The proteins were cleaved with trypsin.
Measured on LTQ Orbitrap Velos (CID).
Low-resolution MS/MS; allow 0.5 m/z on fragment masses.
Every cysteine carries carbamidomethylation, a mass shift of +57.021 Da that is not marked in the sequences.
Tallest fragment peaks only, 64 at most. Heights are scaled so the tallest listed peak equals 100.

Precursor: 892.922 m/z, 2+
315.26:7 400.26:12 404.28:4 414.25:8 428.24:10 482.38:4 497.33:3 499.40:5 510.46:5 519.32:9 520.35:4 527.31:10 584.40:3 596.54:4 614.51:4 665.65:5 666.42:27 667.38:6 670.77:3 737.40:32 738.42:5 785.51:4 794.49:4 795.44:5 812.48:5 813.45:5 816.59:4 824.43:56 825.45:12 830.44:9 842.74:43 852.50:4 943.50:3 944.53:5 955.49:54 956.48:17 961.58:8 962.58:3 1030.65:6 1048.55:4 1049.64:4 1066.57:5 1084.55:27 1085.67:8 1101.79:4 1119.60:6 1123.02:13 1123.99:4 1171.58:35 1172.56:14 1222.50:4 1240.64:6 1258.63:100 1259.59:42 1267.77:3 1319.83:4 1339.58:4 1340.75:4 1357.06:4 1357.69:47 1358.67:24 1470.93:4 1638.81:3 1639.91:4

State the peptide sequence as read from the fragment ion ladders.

For the precursor at m/z 892.922 in charge state 2+, the neutral mass is 1783.829 Da.

Starting from water plus a proton (19.018), the y series reads from the C-terminus:
y? 404.28: +385.26 = a gap, not read here
y? 519.32: +115.04 = D
y? 666.42: +147.10 = F
y? 737.40: +70.98 = A
y? 824.43: +87.03 = S
y? 955.49: +131.06 = M
y? 1084.55: +129.06 = E
y? 1171.58: +87.03 = S
y? 1258.63: +87.05 = S
y? 1357.69: +99.06 = V
Delta (MH+ - last y): 427.15 = a gap, not read here

b series, read from the N-terminus, beginning at a proton (1.007):
b? 315.26: +314.25 = a gap that fits K/Q + W (order open)
b? 428.24: +112.98 = L/I
b? 527.31: +99.07 = V
b? 614.51: +87.20 = S
b? 830.44: +215.93 = a gap that fits D + T, or E + S (order open)
b? 961.58: +131.14 = M
b? 1048.55: +86.97 = S
b? 1119.60: +71.05 = A
b? 1638.81: +519.21 = a gap, not read here
Beyond the last b ion, up to the whole peptide (MH+, less water): 128.02 = K/Q

b 1638.81 plus y 404.28 differs from the neutral mass plus two protons by 257.25 = a gap that fits A + W, or C(+57.02) + P, or E + K/Q, or R + T (order open)

Together the steps give <gap 314.25>LVSSEMSAFD<gap 257.25>(K/Q), with each open stretch written as its mass. Any L could be I.

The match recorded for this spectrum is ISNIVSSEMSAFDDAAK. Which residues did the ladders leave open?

- ISN: calculated 314.159, observed 314.25
- DAA: calculated 257.101, observed 257.25
Calculated mass 1783.830 Da; observed 1783.829 Da.

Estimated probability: 99%
Interpreted peaks: 315.26 b3 | 400.26 a4 | 404.28 y4 | 428.24 b4 | 499.40 a5 | 510.46 b5-NH3 | 519.32 y5 | 520.35 y5 13C | 527.31 b5 | 596.54 b6-H2O | 614.51 b6 | 666.42 y6 | 667.38 y6 13C | 737.40 y7 | 738.42 y7 13C | 812.48 b8-H2O | 824.43 y8 | 825.45 y8 13C | 830.44 b8 | 943.50 b9-H2O | 944.53 b9-NH3 | 955.49 y9 | 956.48 y9 13C | 961.58 b9 | 962.58 b9 13C | 1030.65 b10-H2O | 1048.55 b10 | 1066.57 y10-H2O | 1084.55 y10 | 1085.67 y10 13C | 1119.60 b11 | 1171.58 y11 | 1172.56 y11 13C | 1240.64 y12-H2O | 1258.63 y12 | 1259.59 y12 13C | 1339.58 y13-H2O | 1340.75 y13-H2O 13C | 1357.69 y13 | 1358.67 y13 13C | 1638.81 b16